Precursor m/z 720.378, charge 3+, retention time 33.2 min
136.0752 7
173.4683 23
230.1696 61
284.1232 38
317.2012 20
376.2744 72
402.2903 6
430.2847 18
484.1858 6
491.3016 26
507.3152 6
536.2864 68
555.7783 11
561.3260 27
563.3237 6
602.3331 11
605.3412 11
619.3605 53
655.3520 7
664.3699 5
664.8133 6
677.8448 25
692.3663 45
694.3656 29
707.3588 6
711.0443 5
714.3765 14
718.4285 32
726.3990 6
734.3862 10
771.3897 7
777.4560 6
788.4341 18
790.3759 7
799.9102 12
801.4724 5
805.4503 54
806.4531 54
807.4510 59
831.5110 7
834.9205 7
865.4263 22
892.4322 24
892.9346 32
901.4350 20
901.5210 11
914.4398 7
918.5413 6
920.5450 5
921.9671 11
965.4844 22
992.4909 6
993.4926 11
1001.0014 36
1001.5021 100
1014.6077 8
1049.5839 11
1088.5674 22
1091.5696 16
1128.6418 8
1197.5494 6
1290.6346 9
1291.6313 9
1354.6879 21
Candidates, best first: {"[+229.1629]-SLMMLPADMSLVQDK[+229.1629] with a sodium ion in place of a proton (+21.982 Da); the site is not settled": "90%"}
Protein: Peroxidase (CTHT_0054130, G0SBM7)
Position in protein: 293-307
Species: Chaetomium thermophilum
Assignments: 376.2744 = y1, 491.3016 = y2, 619.3605 = y3, 718.4285 = y4, 831.5110 = y5, 918.5413 = y6, 1049.5839 = y7, 1354.6879 = y10, 677.8448 = y10²⁺, 734.3862 = y11²⁺, 799.9102 = y12²⁺, 865.4263 = y13²⁺, 921.9671 = y14²⁺, 317.2012 = b1, 430.2847 = b2, 561.3260 = b3, 692.3663 = b4, 805.4503 = b5, 602.3331 = y3-NH3, 901.5210 = y6-NH3, 402.2903 = a2, 664.3699 = a4, 777.4560 = a5, 714.3765 = p-H2O³⁺, 230.1696 = intact tag, 806.4531 = b5+i

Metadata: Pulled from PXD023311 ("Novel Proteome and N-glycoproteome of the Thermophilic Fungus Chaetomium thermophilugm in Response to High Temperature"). The sample was obtained from Thermochaetoides thermophila. Recorded for this sample: strain: CGMCC 3.17990; material: mycelium; medium: CCM medium; time: 3 days growth; temperature: 30, 50 and 55 °C mixed in one TMT set; fraction: 12. The protease used was trypsin. Precursors were fragmented using HCD; instrument: Q Exactive Plus.